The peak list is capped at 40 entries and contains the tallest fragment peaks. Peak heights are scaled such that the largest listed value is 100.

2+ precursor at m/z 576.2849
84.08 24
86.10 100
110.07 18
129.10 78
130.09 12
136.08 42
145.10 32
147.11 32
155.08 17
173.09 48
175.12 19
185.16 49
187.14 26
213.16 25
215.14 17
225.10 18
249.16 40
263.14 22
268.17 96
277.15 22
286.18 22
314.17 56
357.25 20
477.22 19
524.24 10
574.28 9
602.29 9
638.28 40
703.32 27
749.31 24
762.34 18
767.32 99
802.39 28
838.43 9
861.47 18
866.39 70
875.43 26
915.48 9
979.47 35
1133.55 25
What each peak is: 147.11 -> y1, 524.24 -> y4, 638.28 -> y5, 767.32 -> y6, 866.39 -> y7, 173.09 -> b2, 286.18 -> b3, 129.10 -> y1-H2O, 130.09 -> y1-NH3, 574.28 -> y5-CH4SO, 703.32 -> y6-CH4SO, 749.31 -> y6-H2O, 802.39 -> y7-CH4SO, 915.48 -> y8-CH4SO, 155.08 -> b2-H2O, 268.17 -> b3-H2O, 145.10 -> a2, 185.16 -> int. LV-CO, 187.14 -> int. TL-CO, 213.16 -> int. LV, 215.14 -> int. TL, 84.08 -> immonium K-NH3, 86.10 -> immonium L/I
Sequences that fit:
1. ATLVENEM[Oxidation]TK - confident
Modifications: oxidation on M8; Theoretical neutral mass: 1150.5540 Da; Cleavages seen: 6 of 9; Residues whose order the peaks leave open: A1-T2, E7-T9

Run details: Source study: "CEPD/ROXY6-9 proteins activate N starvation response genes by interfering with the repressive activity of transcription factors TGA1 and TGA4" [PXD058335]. Sampled organism(s): Arabidopsis thaliana. Recorded for this sample: strain: Col-0; material: root; treatment: biotin 150 µM, 1 h; extract: streptavidin pull-down of biotinylated proteins. enzyme=trypsin. Tandem mass spectra were obtained on Q Exactive HF. These are deconvoluted peaks, so an ion of higher charge, the precursor included, can appear at its 1+ m/z.